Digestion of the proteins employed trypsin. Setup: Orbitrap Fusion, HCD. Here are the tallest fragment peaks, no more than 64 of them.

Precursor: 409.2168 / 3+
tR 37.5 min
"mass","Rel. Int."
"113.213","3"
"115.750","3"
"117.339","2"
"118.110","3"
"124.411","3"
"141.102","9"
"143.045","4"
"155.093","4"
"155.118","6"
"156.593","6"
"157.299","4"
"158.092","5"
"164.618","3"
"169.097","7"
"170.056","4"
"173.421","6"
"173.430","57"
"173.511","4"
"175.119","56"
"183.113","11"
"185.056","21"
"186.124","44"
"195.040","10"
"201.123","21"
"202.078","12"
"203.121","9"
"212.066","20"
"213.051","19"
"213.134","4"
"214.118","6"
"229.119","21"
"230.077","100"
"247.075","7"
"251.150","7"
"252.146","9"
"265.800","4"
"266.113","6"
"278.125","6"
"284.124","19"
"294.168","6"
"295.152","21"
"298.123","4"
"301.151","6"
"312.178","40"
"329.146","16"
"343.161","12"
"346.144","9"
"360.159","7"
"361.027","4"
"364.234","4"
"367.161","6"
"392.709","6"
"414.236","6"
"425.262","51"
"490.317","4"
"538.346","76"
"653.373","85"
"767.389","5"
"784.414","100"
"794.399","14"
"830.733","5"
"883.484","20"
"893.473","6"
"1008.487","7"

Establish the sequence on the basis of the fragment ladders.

For precursor m/z 409.2168 and charge 3+: neutral mass 1224.629 Da.

y series | from C-terminus | start H2O + H+ (19.018):
y1 175.119: +156.101 = R
y2 312.178: +137.059 = H
y3 425.262: +113.084 = L/I
y4 538.346: +113.084 = L/I
y5 653.373: +115.027 = D
y6 784.414: +131.041 = M
y7 883.484: +99.070 = V
Last y ion to whole peptide (MH+): 342.15 = residues left unassigned

Here is the b series, read from the N-terminus and starting from a proton (1.007):
b2 229.119: +228.112 = a gap that could be D + L/I, or E + V, or M + P
b3 343.161: +114.042 = N

So far the sequence reads <228.112>NVMDLLHR, with masses in place of the unread parts. L is written for L/I.

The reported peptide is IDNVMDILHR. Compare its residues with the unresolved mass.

228.112 = ID (calculated 228.111)
The whole peptide comes to 1224.628 Da, against 1224.629 measured.

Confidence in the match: high, 99%
Assigned peaks:
m/z 156.593: y2^2
m/z 158.092: y1-17
m/z 175.119: y1
m/z 186.124: int. NV-28
m/z 201.123: a2
m/z 213.134: y3^2
m/z 214.118: int. NV
m/z 229.119: b2
m/z 230.077: int. DN
m/z 247.075: int. MD
m/z 251.150: int. LH
m/z 294.168: y2-18
m/z 295.152: y2-17
m/z 312.178: y2
m/z 329.146: int. DNV
m/z 343.161: b3
m/z 346.144: int. VMD
m/z 360.159: int. MDI
m/z 364.234: int. ILH
m/z 392.709: y6^2
m/z 425.262: y3
m/z 538.346: y4
m/z 653.373: y5
m/z 767.389: y6-17
m/z 784.414: y6
m/z 883.484: y7